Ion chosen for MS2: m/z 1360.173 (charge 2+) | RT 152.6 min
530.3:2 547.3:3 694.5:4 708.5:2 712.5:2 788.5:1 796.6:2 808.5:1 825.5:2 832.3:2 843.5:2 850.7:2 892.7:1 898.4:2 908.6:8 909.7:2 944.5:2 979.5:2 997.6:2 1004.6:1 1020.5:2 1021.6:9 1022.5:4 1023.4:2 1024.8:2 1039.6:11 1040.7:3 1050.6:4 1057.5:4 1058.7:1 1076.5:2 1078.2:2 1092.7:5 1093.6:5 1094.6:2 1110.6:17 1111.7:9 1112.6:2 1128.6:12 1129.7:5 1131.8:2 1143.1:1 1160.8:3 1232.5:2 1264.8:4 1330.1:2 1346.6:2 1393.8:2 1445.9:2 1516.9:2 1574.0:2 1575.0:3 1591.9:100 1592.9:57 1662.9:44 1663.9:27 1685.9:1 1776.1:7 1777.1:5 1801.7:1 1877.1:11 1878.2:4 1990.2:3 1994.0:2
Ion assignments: 1591.9 [y13], 1592.9 [y13 isotope], 1662.9 [y14], 1663.9 [y14 isotope], 1110.6 [b10-H2O], 1128.6 [b10], 1039.6 [b9-H2O], 1877.1 [y16], 1111.7 [b10-H2O isotope], 1776.1 [y15], 1777.1 [y15 isotope], 1129.7 [b10 isotope], 1878.2 [y16 isotope], 1057.5 [b9], 1264.8 [y10], 694.5 [b6-H2O], 1050.6 [y8], 1990.2 [y17-H2O], 547.3 [b5-H2O], 843.5 [b7], 825.5 [b7-H2O], 1393.8 [y11], 944.5 [b8], 1994.0 [b18-H2O]
Candidate: SYSNIFMTLAPTETINEVFEWVK [probable, 90%]
Molecular formula: C126H187N27O38S
Share of listed intensity explained: 78%
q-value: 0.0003
Stretches of unproven order: S1-M7, P11-T12, T14-I15, N16-K23

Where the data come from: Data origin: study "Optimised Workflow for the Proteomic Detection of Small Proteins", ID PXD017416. In terms of species, the sample is from Bacillus subtilis subsp. subtilis str. 168. Proteins were subjected to digestion with trypsin. Peptide fragmentation: CID. Low-resolution MS/MS; allow 0.5 m/z on fragment masses.